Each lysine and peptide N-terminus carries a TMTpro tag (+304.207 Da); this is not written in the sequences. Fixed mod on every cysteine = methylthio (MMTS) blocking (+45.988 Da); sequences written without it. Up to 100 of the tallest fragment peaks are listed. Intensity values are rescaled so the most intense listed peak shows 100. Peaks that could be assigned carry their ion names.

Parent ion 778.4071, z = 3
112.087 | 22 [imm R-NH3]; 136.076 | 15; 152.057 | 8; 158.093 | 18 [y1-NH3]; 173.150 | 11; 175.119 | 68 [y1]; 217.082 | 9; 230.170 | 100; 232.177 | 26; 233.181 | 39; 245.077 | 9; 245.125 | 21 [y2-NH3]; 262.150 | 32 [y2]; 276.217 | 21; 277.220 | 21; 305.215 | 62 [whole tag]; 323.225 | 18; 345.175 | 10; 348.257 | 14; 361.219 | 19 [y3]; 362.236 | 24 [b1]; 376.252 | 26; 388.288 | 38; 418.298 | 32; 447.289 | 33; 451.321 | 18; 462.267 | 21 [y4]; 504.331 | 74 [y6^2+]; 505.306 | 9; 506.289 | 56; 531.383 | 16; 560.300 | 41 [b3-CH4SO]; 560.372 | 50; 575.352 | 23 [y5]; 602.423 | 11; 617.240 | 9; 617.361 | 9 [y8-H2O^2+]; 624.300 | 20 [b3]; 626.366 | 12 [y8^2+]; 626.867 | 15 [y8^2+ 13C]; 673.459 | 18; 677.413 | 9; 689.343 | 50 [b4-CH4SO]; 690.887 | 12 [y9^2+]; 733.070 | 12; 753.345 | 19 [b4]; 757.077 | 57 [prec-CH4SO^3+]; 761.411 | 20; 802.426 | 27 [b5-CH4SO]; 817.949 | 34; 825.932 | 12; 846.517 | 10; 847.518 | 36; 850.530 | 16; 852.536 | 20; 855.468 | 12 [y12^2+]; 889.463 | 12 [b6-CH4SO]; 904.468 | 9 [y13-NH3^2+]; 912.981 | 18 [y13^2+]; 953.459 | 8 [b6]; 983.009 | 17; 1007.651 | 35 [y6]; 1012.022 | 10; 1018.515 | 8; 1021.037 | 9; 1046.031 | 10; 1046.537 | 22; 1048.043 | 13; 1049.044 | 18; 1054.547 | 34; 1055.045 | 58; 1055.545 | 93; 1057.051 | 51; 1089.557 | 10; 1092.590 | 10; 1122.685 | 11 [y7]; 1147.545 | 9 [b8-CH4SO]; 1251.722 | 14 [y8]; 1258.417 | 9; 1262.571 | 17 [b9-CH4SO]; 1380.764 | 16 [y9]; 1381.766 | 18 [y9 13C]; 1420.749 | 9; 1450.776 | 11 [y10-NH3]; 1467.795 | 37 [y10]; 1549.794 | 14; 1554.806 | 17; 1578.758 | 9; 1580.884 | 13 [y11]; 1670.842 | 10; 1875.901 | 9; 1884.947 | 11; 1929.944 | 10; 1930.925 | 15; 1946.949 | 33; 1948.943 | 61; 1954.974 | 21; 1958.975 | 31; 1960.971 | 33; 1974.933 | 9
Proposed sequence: GM(ox)DELSEEDKLTVSR (0.99)
PTMs: oxidation on M2
Chemical formula: C85[13C]14H167N21[15N]4O36S
Mass error: -3.5 ppm
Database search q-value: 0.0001
From protein: ATP synthase F(1) complex subunit beta, mitochondrial (ATP5F1B, P06576)
Protein positions: 442-456

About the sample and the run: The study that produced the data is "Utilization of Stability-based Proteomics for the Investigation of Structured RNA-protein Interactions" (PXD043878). The material is from Homo sapiens. Cleaved with trypsin. These are HCD spectra acquired on Orbitrap Exploris 480.